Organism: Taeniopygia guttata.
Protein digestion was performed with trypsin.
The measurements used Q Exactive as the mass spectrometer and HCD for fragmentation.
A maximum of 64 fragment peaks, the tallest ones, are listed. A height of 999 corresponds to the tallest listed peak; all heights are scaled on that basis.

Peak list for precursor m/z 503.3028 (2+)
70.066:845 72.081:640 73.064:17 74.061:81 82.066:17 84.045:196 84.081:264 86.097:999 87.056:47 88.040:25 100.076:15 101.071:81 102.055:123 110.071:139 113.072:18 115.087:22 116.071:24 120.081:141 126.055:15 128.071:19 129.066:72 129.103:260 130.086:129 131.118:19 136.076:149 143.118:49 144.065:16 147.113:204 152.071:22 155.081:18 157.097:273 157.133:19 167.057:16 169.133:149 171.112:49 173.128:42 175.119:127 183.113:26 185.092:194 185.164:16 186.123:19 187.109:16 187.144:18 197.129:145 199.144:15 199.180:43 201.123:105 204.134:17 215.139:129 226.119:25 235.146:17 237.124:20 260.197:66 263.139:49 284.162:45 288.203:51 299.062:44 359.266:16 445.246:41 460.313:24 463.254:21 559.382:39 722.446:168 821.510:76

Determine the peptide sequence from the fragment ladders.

The precursor appears at m/z 503.3028 with charge 2+; its neutral mass is 1004.591 Da.

y series (read from the C-terminus; start 19.018, water plus a proton):
y1 147.113: +128.095 = K
y2 260.197: +113.084 = L/I
y3 359.266: +99.069 = V
y4 460.313: +101.047 = T
y5 559.382: +99.069 = V
y6 722.446: +163.064 = Y
y7 821.510: +99.064 = V
From the final y ion to the whole peptide (MH+): 184.09 = a gap consistent with P + S

b series, N-terminal end first, starting from the mass of a proton (1.007):
b2 185.092: +184.085 = a gap consistent with P + S
b3 284.162: +99.070 = V

That gives [184.085]VYVTVLK; these steps do not settle the rest. Leu and Ile weigh the same, so both are written L.

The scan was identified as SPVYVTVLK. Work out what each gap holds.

SP accounts for the 184.085 gap (calc. 184.085).
Its calculated mass is 1004.591 Da, and the precursor gives 1004.591.

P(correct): 99%
Annotated peaks: 70.07 Imm-P; 72.08 Imm-V; 74.06 Imm-T; 84.08 Imm-K-NH3; 86.10 Imm-L/I; 129.10 y1-H2O; 130.09 y1-NH3; 136.08 Imm-Y; 147.11 y1; 157.10 a2; 169.13 int(PV-CO); 173.13 int(VT-CO); 183.11 int(VT-H2O); 185.09 b2; 197.13 int(PV); 201.12 int(VT); 235.15 int(VY-CO); 260.20 y2; 263.14 int(VY); 284.16 b3; 359.27 y3; 460.31 y4; 463.25 int(VYVT); 559.38 y5; 722.45 y6; 821.51 y7